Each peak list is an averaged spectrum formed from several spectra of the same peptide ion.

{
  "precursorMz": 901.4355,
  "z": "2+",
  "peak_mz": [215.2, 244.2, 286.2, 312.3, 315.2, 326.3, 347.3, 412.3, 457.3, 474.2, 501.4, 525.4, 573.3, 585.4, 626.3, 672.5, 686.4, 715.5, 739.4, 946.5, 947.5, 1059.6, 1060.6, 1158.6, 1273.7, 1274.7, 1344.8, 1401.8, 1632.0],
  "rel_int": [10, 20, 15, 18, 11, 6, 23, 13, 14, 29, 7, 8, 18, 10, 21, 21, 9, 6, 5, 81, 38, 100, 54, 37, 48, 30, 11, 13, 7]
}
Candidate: AVDDGADVIDC(+57.02)PVQVTK (confidence 99%)
PTMs: carbamidomethylation on C11 | Formula: C75H124N20O29S | Calculated monoisotopic mass: 1800.8564 Da | Explained intensity: 74%
Peak identities: [(347.3, "y3"), (946.5, "y8"), (1059.6, "y9"), (1158.6, "y10"), (1273.7, "y11"), (1344.8, "y12"), (1401.8, "y13"), (1632.0, "y15"), (286.2, "b3"), (457.3, "y4-18"), (626.3, "b7-18"), (501.4, "a6"), (715.5, "a8"), (947.5, "y8 iso1"), (1060.6, "y9 iso1"), (1274.7, "y11 iso1")]

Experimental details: Species: Zea mays. Fragmentation: HCD. Expect fragment mass errors of up to 0.5 m/z.